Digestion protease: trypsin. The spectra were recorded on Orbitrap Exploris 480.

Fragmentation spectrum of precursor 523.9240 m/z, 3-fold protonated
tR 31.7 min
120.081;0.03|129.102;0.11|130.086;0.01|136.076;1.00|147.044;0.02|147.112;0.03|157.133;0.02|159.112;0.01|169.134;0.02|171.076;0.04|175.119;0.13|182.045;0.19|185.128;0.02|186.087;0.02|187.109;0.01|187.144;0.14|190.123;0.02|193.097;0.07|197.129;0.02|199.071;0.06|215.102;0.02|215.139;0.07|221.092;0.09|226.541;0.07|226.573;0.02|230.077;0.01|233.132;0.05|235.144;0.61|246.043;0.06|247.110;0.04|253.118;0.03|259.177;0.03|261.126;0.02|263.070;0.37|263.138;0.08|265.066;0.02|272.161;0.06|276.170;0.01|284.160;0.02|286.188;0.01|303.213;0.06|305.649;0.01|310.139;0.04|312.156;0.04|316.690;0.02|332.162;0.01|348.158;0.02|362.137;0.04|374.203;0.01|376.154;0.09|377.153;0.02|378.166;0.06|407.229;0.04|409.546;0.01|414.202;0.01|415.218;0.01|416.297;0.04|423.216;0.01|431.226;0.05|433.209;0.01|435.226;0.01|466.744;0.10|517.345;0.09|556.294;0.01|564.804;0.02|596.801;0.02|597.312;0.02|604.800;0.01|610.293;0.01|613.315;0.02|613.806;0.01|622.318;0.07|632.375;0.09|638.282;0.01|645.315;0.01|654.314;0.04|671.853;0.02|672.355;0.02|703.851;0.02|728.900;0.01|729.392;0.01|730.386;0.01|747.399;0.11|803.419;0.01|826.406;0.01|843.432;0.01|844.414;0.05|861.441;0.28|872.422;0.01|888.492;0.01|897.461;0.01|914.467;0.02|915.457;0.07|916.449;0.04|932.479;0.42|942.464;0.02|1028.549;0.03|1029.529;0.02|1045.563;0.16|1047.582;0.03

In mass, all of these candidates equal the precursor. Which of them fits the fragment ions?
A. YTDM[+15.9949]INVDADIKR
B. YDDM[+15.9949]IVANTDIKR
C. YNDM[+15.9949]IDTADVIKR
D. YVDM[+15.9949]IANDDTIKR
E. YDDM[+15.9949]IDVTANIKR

The answer is D, YVDM[+15.9949]IANDDTIKR.

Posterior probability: 99%
Annotated peaks:
136.08: Y immonium
157.13: int. IA-28
175.12: y1
185.13: int. IA
186.09: int. AN
187.11: int. VD-28
187.14: int. TI-28
197.13: int. TI-18
215.10: int. VD
215.14: int. TI
230.08: int. ND
233.13: int. M[+15.9949]I-28
235.14: a2
259.18: y4^2
261.13: int. M[+15.9949]I
263.07: int. DM[+15.9949]
263.14: b2
286.19: y2-17
303.21: y2
316.69: y5^2
332.16: int. M[+15.9949]IA
362.14: int. VDM[+15.9949]
374.20: y6^2
376.15: int. DM[+15.9949]I
378.17: b3
416.30: y3
431.23: y7^2
466.74: y8^2
517.35: y4
564.80: y10-64^2
596.80: y10^2
610.29: a5
622.32: y11-64^2
632.38: y5
638.28: b5
645.32: y11-18^2
654.31: y11^2
671.85: y12-64^2
672.36: y12-64^2 13C
703.85: y12^2
729.39: y6-18
747.40: y6
843.43: y7-18
844.41: y7-17
861.44: y7
914.47: y8-18
915.46: y8-17
932.48: y8
1045.56: y9